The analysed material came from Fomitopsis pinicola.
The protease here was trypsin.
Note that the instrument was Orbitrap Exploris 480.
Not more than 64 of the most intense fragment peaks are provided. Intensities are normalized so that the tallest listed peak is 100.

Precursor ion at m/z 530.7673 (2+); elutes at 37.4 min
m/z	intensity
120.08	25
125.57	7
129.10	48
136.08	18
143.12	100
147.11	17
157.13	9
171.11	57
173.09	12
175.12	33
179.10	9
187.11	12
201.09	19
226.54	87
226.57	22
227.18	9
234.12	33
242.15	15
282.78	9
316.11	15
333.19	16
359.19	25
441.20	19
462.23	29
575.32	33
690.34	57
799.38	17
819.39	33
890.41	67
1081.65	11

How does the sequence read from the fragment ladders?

With a charge of 2+, the precursor at m/z 530.7673 amounts to 1059.520 Da as a neutral molecule.

y ions, from the C-terminus, starting at water plus a proton (19.018):
y1 175.12: +156.10 = R
y3 333.19: +158.07 = possibly A + S, or G + T
y4 462.23: +129.04 = E
y5 575.32: +113.09 = L/I
y6 690.34: +115.02 = D
y7 819.39: +129.05 = E
From: last y ion; to: whole peptide (MH+); difference: 241.14 = possibly L/I + Q

b ions, from the N-terminus, starting at a proton (1.007):
b2 171.11: +170.10 = possibly A + V, or G + L/I
b3 242.15: +71.04 = A

From these steps alone: <gap 170.10>AEDLE<gap 158.07>R. Read L as L or I.

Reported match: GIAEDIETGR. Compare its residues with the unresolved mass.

170.10 Da is GI, whose residues add up to 170.106.
158.07 Da is TG, whose residues add up to 158.069.
Whole peptide: calculated 1059.520 Da, measured 1059.520.

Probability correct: 0.99
Matched peaks: 175.12 y1, 333.19 y3, 462.23 y4, 575.32 y5, 690.34 y6, 819.39 y7, 171.11 b2, 242.15 b3, 143.12 a2, 173.09 AE-28 internal, 201.09 AE internal, 316.11 AED internal